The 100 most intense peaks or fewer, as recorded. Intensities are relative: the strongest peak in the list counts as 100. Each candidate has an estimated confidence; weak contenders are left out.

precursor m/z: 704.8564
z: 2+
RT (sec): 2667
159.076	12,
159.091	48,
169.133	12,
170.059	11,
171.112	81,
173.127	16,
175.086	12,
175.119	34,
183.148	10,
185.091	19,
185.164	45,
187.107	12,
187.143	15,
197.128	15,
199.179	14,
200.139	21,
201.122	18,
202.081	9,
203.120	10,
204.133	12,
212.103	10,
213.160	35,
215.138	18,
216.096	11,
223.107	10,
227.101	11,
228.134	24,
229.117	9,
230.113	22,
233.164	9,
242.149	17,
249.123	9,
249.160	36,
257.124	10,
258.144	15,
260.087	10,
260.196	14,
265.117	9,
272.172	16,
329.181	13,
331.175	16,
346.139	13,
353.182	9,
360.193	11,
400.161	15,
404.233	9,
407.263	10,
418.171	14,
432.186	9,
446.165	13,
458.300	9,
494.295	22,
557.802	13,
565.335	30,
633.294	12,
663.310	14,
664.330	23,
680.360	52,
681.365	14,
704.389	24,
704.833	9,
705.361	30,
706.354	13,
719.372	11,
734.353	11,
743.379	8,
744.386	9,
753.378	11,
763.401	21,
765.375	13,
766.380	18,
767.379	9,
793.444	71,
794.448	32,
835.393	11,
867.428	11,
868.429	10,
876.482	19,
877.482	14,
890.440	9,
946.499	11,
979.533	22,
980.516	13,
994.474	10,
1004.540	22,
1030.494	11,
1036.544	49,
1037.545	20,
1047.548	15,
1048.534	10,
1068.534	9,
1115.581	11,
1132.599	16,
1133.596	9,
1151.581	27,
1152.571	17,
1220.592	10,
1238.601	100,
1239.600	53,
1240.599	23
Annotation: 260.20 (y2); 407.26 (y3); 494.30 (y4); 565.34 (y5); 680.36 (y6); 793.44 (y7); 1036.54 (y9); 1151.58 (y10); 1238.60 (y11); 171.11 (b2); 258.14 (b3); 1220.59 (y11-H2O); 260.09 (internal SDG); 446.17 (internal SDGW); 159.09 (immonium W); 681.37 (y6 M+1); 794.45 (y7 M+1); 1037.55 (y9 M+1); 1239.60 (y11 M+1); 1240.60 (y11 M+2)
Sequences that fit:
1. AVSDGWLDASFLK - 99%
Formula: C65H97N15O20
Monoisotopic mass: 1407.7034 Da
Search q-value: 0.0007
Observed mass: 1407.698 Da
Stretches of unproven order: A1-V2, G5-W6, L12-K13

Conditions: The biological source of the sample is Nicotiana benthamiana. Digestion of the proteins employed trypsin. Setup: Q Exactive, HCD.